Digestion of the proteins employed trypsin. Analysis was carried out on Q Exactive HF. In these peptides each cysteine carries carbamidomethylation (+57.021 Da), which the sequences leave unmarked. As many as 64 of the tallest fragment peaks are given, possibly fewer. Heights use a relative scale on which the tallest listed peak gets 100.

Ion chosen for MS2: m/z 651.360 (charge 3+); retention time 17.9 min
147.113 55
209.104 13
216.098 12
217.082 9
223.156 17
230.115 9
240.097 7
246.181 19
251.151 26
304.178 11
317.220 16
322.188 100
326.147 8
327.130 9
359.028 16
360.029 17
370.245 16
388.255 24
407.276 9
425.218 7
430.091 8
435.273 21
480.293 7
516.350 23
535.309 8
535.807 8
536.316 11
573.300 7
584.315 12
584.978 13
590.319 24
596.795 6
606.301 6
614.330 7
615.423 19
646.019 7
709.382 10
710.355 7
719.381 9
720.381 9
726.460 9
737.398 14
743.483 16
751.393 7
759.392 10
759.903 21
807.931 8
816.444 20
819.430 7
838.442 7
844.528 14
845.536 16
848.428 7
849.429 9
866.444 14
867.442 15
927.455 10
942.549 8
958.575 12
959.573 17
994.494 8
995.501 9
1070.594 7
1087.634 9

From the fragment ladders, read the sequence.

The uncharged mass of the precursor at m/z 651.360 (3+) is 1951.058 Da.

Start at 19.018 (water plus a proton) and follow the y series from the C-terminus:
y1 147.113: +128.095 = K
y2 246.181: +99.068 = V
y3 317.220: +71.039 = A
y4 388.255: +71.035 = A
y5 516.350: +128.095 = K
y6 615.423: +99.073 = V
y7 743.483: +128.060 = Q
y8 844.528: +101.045 = T
y9 958.575: +114.047 = N
Last y -> MH+ (whole peptide): 993.49 = a gap (residues unknown)

b ions in order from the N-terminus, measured from a proton (1.007):
b? 322.188: +321.181 = a gap (residues unknown)
b? 435.273: +113.085 = L/I
b? 536.316: +101.043 = T
b? 737.398: +201.082 = possibly N + S
b? 866.444: +129.046 = E
b? 994.494: +128.050 = Q

Partial sequence: <gap 321.181>LT<gap 201.082>EQNTQVKAAVK. L is written for L/I.

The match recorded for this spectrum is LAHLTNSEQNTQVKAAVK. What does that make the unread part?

321.181 Da is LAH, whose residues add up to 321.180.
201.082 Da is NS, whose residues add up to 201.075.
Its calculated mass is 1951.049 Da, and the precursor gives 1951.058.

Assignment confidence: 0.99
Ions assigned: 147.11 [y1]; 246.18 [y2]; 317.22 [y3]; 388.26 [y4]; 516.35 [y5]; 615.42 [y6]; 743.48 [y7]; 844.53 [y8]; 958.58 [y9]; 759.39 [y14^2]; 322.19 [b3]; 435.27 [b4]; 536.32 [b5]; 737.40 [b7]; 866.44 [b8]; 994.49 [b9]; 370.25 [y4-H2O]; 726.46 [y7-NH3]; 535.31 [y10-NH3^2]; 304.18 [b3-H2O]; 719.38 [b7-H2O]; 720.38 [b7-NH3]; 848.43 [b8-H2O]; 710.36 [b13-NH3^2]; 407.28 [a4]; 838.44 [a8]; 209.10 [int(AH)]; 216.10 [int(TN)]; 217.08 [int(SE)]; 223.16 [int(HL-CO)]; 230.12 [int(TQ)]; 251.15 [int(HL)]; 535.81 [y10-NH3^2 iso1]; 867.44 [b8 iso1]; 995.50 [b9 iso1]